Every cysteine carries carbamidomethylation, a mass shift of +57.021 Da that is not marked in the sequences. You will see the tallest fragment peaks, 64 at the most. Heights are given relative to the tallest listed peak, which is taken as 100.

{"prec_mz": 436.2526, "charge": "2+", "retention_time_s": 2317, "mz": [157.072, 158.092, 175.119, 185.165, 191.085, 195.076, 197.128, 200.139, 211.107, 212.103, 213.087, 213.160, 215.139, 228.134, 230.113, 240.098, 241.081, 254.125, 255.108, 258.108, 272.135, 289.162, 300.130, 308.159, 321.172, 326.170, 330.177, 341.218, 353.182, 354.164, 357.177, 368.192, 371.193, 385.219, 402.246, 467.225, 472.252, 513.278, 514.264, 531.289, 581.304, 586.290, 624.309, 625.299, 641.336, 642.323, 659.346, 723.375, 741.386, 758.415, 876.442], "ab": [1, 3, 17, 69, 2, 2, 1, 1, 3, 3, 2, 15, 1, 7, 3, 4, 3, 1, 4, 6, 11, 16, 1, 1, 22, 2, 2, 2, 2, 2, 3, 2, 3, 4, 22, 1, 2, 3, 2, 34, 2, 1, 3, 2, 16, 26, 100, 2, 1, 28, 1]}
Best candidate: IVQEINR
Reliability: very high, 99%
Modifications: none; Calculated mass: 870.4923 Da; Mass error: -1.9 ppm; Backbone bonds with an ion: 6 of 6; Protein's organism: Ruegeria pomeroyi; Observed mass: 870.491 Da; Residues the ladder does not order: none
Peak annotations:
y_1-NH3+ 158.092
y_1+ 175.119
a_2+ 185.165
int(VQ-CO) 200.139
b_2+ 213.160
int(VQ) 228.134
int(QE-CO) 230.113
int(QE-H2O) 240.098
int(QE) 258.108
y_2-NH3+ 272.135
y_2+ 289.162
y_5-H2O++ 321.172
y_5++ 330.177
b_3+ 341.218
int(QEI-H2O) 353.182
int(VQE) 357.177
int(QEI) 371.193
y_3-NH3+ 385.219
y_3+ 402.246
y_4-H2O+ 513.278
y_4-NH3+ 514.264
y_4+ 531.289
y_5-H2O+ 641.336
y_5-NH3+ 642.323
y_5+ 659.346
y_6-NH3+ 741.386
y_6+ 758.415

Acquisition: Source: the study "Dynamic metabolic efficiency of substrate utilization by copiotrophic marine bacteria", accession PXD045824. The study's record names Alteromonas macleodii and Ruegeria pomeroyi DSS-3. The sample: strain: DSS-3; material: cells; medium: acetate. Protein digestion was performed with trypsin. The data come from Orbitrap Fusion.